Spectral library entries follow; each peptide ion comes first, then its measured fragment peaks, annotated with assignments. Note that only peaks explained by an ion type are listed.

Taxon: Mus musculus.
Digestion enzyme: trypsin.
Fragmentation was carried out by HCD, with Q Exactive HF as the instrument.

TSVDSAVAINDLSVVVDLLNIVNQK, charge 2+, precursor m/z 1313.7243
129.10	223	y1-H2O
147.11	312	y1
228.14	233	int IN
258.14	283	y2-NH3
275.17	214	y2
372.19	196	y3-NH3
373.17	330	int VDSA
389.21	752	y3
403.18	201	b4
488.28	538	y4
543.24	528	b6-H2O
561.26	456	b6
601.36	210	y5
642.31	477	b7-H2O
660.32	299	b7
713.35	572	b8-H2O
715.41	697	y6
731.36	442	b8
826.42	164	b9-H2O
828.50	291	y7
844.44	312	b9
941.58	353	y8
1056.60	515	y9
1155.67	541	y10
1254.74	999	y11
1353.81	258	y12
1440.84	487	y13
1441.84	495	y13 isotope
1782.98	650	y16
1798.96	196	b18
1967.10	291	y18
How sure: very high

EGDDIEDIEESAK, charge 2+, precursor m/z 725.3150
102.06	207	a1
129.10	517	y1-H2O
130.09	383	y1-NH3
147.11	711	y1
169.06	167	b2-H2O
187.07	96	b2
201.12	313	y2-NH3
215.14	384	int IE-CO
218.15	307	y2
225.12	143	int IE-H2O
229.12	108	int DI
243.14	130	int IE
245.08	208	int ED
284.09	269	b3-H2O
305.18	252	y3
399.11	594	b4-H2O
417.13	185	b4
434.23	166	y4
512.20	112	b5-H2O
563.27	290	y5
676.35	226	y6
791.38	457	y7
902.41	242	y8-H2O
920.42	999	y8
1033.50	213	y9
1148.53	101	y10
How sure: very high

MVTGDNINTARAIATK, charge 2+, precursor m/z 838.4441
104.05	118	M immonium
129.10	215	y1-H2O
130.09	129	y1-NH3
147.11	372	y1
201.12	55	int VT
203.12	999	a2
230.15	85	y2-H2O
231.12	537	b2
248.16	433	y2
274.11	84	int TGD
319.20	495	y3
332.16	162	b3
388.15	105	int TGDN
432.29	72	y4
486.20	48	b5-H2O
503.33	73	y5
504.22	71	b5
586.84	232	y11²⁺
618.26	68	b6
622.81	126	b12²⁺
659.42	107	y6
672.86	141	y13²⁺
714.39	103	y14-H2O²⁺
714.87	173	b14²⁺
723.39	802	y14²⁺
730.46	98	y7
731.34	68	b7
772.92	135	y15²⁺
829.44	229	precursor-H2O²⁺
829.94	371	precursor-NH3²⁺
831.51	148	y8
928.53	74	y9-NH3
945.55	557	y9
1058.64	178	y10
1155.65	48	y11-NH3
1172.67	233	y11
1287.72	98	y12
1327.69	53	y13-NH3
1344.73	209	y13
1357.69	219	b13
1400.74	45	a14
1427.76	54	y14-H2O
1428.74	295	b14
1445.77	444	y14
1529.78	57	b15
How sure: very high

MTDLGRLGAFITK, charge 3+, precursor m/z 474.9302
104.05	999	M immonium
120.08	698	F immonium
129.10	473	y1-H2O
130.09	291	y1-NH3
147.11	393	y1
201.12	140	int DL-CO
205.10	228	a2
215.14	83	int IT
229.12	85	int DL
230.15	116	y2-H2O
233.10	102	b2
248.16	510	y2
481.79	147	y9²⁺
538.33	357	y10²⁺
595.85	422	y11²⁺
637.36	81	y12-H2O²⁺
646.37	595	y12²⁺
How sure: very high